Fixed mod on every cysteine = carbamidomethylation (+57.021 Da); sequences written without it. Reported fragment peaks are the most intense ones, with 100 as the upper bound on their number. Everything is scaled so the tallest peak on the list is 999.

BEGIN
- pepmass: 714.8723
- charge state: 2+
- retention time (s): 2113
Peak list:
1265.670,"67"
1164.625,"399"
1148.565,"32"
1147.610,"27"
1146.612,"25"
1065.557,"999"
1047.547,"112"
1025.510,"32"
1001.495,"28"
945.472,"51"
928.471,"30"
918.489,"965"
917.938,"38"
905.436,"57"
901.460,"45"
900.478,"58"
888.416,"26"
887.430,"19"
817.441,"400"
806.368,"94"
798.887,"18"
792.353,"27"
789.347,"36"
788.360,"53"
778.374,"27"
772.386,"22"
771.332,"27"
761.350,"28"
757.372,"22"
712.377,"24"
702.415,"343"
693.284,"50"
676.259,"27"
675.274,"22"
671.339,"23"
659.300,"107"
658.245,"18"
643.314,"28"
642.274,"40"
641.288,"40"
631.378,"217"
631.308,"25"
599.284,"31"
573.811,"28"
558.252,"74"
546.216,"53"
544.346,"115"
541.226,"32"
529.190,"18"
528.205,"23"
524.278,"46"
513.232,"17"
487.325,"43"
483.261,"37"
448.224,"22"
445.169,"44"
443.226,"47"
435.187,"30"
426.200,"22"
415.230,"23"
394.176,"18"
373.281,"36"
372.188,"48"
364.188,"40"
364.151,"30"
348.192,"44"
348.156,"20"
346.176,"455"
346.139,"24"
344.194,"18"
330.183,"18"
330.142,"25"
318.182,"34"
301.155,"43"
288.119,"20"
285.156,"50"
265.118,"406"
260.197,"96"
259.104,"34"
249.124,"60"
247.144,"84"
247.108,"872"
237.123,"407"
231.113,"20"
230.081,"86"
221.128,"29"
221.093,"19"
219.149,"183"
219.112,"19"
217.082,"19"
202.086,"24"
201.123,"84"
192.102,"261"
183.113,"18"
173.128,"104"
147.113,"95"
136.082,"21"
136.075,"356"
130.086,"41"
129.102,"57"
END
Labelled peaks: 129.102 -> y1-H2O, 130.086 -> y1-NH3, 136.075 -> immonium Y, 147.113 -> y1, 173.128 -> int TV-CO, 183.113 -> int TV-H2O, 201.123 -> int TV, 217.082 -> int TD, 219.149 -> int VF-CO, 221.128 -> int FT-CO, 231.113 -> int FT-H2O, 237.123 -> a2, 247.108 -> b2-H2O, 247.144 -> int VF, 249.124 -> int FT, 259.104 -> int SGN, 260.197 -> y2, 265.118 -> b2, 285.156 -> int GNI, 288.119 -> int TDA, 330.142 -> int ASGN, 330.183 -> int TVF-H2O, 346.139 -> int FTD-H2O, 346.176 -> b3-H2O, 348.192 -> int TVF, 364.151 -> int FTD, 364.188 -> b3, 372.188 -> int SGNI, 373.281 -> y3, 435.187 -> int FTDA, 487.325 -> y4, 524.278 -> y10-H2O++, 544.346 -> y5, 573.811 -> y11-H2O++, 631.378 -> y6, 702.415 -> y7, 817.441 -> y8, 900.478 -> y9-H2O, 901.460 -> y9-NH3, 918.489 -> y9, 1047.547 -> y10-H2O, 1065.557 -> y10, 1146.612 -> y11-H2O, 1147.610 -> y11-H2O M+1, 1164.625 -> y11, 1265.670 -> y12
Best hit: YTVFTDASGNIIK (confidence 99%)
PTMs: none
Chemical formula: C65H101N15O21
Theoretical neutral mass: 1427.7296 Da
Matched intensity: 79%
Bonds covered: 12 of 12
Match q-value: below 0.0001
Taxon: Flavobacterium johnsoniae

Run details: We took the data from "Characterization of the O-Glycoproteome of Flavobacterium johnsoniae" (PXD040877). Source species: Flavobacterium johnsoniae UW101. enzyme=trypsin. The data come from Orbitrap Fusion Lumos.